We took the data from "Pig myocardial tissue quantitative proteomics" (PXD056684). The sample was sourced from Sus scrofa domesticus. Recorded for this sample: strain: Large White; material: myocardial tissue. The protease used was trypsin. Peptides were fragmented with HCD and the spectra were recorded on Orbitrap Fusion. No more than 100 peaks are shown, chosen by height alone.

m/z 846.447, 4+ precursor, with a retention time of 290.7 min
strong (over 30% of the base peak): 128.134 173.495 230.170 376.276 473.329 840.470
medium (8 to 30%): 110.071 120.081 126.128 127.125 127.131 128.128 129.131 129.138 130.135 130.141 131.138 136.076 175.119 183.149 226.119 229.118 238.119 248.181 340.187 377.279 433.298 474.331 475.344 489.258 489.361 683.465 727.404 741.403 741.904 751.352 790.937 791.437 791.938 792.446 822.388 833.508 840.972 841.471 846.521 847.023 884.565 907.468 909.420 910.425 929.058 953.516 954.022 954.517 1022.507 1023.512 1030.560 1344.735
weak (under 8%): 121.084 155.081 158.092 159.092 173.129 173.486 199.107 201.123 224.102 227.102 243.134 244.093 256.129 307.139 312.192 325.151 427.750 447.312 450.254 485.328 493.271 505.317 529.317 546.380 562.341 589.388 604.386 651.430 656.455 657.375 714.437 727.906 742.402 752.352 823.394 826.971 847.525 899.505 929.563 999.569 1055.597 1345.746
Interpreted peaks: 110.071 is Imm-H | 120.081 is Imm-F | 121.084 is Imm-F M+1 | 126.128 is tag reporter | 127.125 is tag reporter | 127.131 is tag reporter | 128.128 is tag reporter | 128.134 is tag reporter | 129.131 is tag reporter | 129.138 is tag reporter | 130.135 is tag reporter | 130.141 is tag reporter | 131.138 is tag reporter | 158.092 is y(1)-NH3 | 159.092 is Imm-W | 175.119 is y(1) | 230.170 is tag ion | 238.119 is internal PGT-H2O | 256.129 is internal PGT | 485.328 is b(3) | 489.258 is y(3) | 741.403 is b(13)^2+ | 741.904 is b(13)^2+ M+1 | 742.402 is b(13)^2+ M+2 | 751.352 is y(5) | 752.352 is y(5) M+1 | 790.937 is b(14)^2+ | 791.437 is b(14)^2+ M+1 | 791.938 is b(14)^2+ M+2 | 792.446 is b(14)^2+ M+3 | 822.388 is y(6) | 823.394 is y(6) M+1 | 840.470 is b(15)^2+ | 840.972 is b(15)^2+ M+1 | 841.471 is b(15)^2+ M+2 | 909.420 is y(7) | 910.425 is y(7) M+1 | 953.516 is b(17)^2+ | 954.022 is b(17)^2+ M+1 | 954.517 is b(17)^2+ M+2 | 1022.507 is y(8) | 1023.512 is y(8) M+1 | 1030.560 is b(19)^2+ | 1344.735 is b(12) | 1345.746 is b(12) M+1
Peptide: [TMT6plex]-AALAGGTTMIIDHVVPEPGTSLLSAFDQWR
Confidence in the match: 99%
Next best: none
Formula: C149[13C]4H241N38[15N]O45S
Calculated mass: 3381.7594 Da
Matched intensity: 52%
Cleavages seen: 13 of 29
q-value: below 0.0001